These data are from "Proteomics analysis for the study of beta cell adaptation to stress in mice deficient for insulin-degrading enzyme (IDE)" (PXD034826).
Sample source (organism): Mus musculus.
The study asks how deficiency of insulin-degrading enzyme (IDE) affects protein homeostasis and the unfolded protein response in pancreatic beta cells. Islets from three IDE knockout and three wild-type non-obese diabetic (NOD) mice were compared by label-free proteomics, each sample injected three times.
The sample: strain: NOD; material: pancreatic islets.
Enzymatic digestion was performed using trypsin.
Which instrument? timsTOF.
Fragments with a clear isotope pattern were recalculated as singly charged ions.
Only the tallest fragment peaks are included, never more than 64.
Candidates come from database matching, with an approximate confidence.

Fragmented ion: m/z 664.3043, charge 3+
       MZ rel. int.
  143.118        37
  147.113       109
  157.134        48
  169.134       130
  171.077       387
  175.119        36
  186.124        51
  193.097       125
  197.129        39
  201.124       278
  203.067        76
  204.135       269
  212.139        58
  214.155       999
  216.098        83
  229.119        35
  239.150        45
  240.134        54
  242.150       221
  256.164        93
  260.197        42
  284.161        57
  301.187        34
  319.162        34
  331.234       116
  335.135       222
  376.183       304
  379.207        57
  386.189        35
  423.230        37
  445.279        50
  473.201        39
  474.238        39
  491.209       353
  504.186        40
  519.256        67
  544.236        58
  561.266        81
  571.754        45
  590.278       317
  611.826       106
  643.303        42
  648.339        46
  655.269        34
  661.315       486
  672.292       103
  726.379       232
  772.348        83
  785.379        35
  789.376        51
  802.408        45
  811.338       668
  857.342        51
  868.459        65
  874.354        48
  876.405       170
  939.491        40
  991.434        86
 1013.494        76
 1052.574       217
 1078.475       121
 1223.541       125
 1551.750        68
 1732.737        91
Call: [+57.0215]-AIQKDDGQSDSQAVDGDGK, probability 70%; else none of these, probability 30%
Fragment assignments: 214.16 (a2), 661.32 (y7), 491.21 (y5), 590.28 (y6), 376.18 (y4), 204.14 (y2), 242.15 (b2), 876.41 (y9), 1078.48 (y11), 147.11 (y1), 1732.74 (y17-NH3), 991.43 (y10), 216.10 (int QS), 772.35 (y8-NH3), 203.07 (int SD), 789.38 (y8), 186.12 (y2-H2O), 643.30 (y7-H2O), 473.20 (y5-H2O), 785.38 (b7), 386.19 (y8-H2O^2), 319.16 (y3)